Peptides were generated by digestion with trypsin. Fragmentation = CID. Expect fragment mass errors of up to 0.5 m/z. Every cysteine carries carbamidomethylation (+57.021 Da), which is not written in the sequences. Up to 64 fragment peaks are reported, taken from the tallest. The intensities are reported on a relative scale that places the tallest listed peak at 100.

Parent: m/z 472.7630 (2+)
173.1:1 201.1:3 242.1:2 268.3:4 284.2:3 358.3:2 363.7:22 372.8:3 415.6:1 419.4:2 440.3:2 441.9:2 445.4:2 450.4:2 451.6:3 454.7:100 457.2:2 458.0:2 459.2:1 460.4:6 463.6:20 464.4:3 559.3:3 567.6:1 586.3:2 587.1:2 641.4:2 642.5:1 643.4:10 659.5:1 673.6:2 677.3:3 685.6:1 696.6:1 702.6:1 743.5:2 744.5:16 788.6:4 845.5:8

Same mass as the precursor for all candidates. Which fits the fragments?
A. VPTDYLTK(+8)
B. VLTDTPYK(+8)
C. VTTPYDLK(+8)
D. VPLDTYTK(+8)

Choice C (VTTPYDLK(+8)). Ion types: b and y; matched: 1 for A, 2 for B, 7 for C and 2 for D.

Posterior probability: 99%
Matched peaks: y6-H2O++ 363.7, parent-H2O++ 463.6, y6+ 744.5, y5+ 643.4, y7+ 845.5, y2+ 268.3, b2+ 201.1, y6++ 372.8, b3-H2O+ 284.2, b6+ 677.3